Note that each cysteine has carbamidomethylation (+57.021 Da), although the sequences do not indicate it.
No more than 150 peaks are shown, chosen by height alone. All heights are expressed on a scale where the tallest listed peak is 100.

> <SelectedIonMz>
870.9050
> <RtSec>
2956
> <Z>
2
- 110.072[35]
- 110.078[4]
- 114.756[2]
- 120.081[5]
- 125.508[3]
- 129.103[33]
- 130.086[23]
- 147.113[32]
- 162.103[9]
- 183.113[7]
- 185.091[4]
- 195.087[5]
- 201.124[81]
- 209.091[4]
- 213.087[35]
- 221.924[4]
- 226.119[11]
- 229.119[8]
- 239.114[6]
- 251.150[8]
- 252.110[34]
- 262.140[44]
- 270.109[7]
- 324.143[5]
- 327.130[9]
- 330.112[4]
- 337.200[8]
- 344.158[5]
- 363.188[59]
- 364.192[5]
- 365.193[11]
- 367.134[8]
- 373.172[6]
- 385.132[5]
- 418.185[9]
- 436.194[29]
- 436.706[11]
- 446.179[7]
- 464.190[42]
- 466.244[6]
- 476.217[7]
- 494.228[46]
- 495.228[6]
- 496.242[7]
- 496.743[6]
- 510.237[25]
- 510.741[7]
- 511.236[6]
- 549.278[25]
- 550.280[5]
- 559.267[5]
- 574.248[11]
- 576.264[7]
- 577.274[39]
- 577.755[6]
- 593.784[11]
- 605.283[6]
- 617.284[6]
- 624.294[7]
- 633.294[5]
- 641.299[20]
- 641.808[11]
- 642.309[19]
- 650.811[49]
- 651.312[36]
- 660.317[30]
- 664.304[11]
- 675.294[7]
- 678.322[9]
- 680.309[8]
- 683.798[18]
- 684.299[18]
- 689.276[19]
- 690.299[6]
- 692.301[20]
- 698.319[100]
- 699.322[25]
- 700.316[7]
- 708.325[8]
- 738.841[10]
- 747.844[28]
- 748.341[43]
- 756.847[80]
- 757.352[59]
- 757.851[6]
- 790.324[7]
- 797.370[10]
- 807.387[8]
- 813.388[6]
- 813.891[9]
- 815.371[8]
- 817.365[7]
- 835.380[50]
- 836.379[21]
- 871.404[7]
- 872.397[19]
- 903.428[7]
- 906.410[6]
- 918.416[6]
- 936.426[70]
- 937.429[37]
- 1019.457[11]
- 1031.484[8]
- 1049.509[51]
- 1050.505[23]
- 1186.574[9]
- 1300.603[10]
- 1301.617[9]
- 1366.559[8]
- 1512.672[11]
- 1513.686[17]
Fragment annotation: 698.319 (y6+) | 201.124 (a2+) | 756.847 (y14++) | 936.426 (y8+) | 363.188 (y3+) | 757.352 (y14++ M+1) | 1049.509 (y9+) | 835.380 (y7+) | 650.811 (y12++) | 494.228 (y4+) | 262.140 (y2+) | 748.341 (y14-NH3++) | 464.190 (PDGGH internal) | 577.274 (PDGGHL internal) | 937.429 (y8+ M+1) | 651.312 (y12++ M+1) | 110.072 (imm. H) | 213.087 (PD internal) | 252.110 (GGH internal) | 129.103 (y1-H2O+) | 147.113 (y1+) | 747.844 (y14-H2O++) | 699.322 (y6+ M+1) | 1050.505 (y9+ M+1) | 130.086 (y1-NH3+) | 836.379 (y7+ M+1) | 641.299 (y5+) | 692.301 (b7+) | 1513.686 (y14+ M+1) | 593.784 (y10++) | 1512.672 (y14+) | 365.193 (GGHL internal) | 664.304 (a7+) | 1300.603 (y12+) | 327.130 (PDGG internal) | 813.891 (y15++ M+1) | 1186.574 (y10+) | 367.134 (DGGH internal) | 251.150 (HL internal) | 680.309 (y6-H2O+) | 708.325 (y13++) | 229.119 (b2+) | 476.217 (y4-H2O+) | 270.109 (PDG internal) | 817.365 (y7-H2O+) | 624.294 (b12++) | 918.416 (y8-H2O+) | 757.851 (y14++ M+2) | 813.388 (y15++) | 495.228 (y4+ M+1) | 239.114 (TH internal) | 195.087 (GH internal) | 364.192 (y3+ M+1) | 120.081 (imm. F) | 185.091 (PD-CO internal)
Peptide: DLPDGGHLTHGFMTDK
Estimated confidence: very strong
Modified residues: none
Formula: C75H113N21O25S
Monoisotopic mass: 1739.7937 Da
Share of listed intensity explained: 73%
Source protein: Serine hydroxymethyltransferase, cytosolic (SHMT1, P34896)
Protein positions: 142-157
Taxon: Homo sapiens
Residues the ladder does not order: none

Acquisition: Derived from Homo sapiens. Method used for fragmentation: HCD.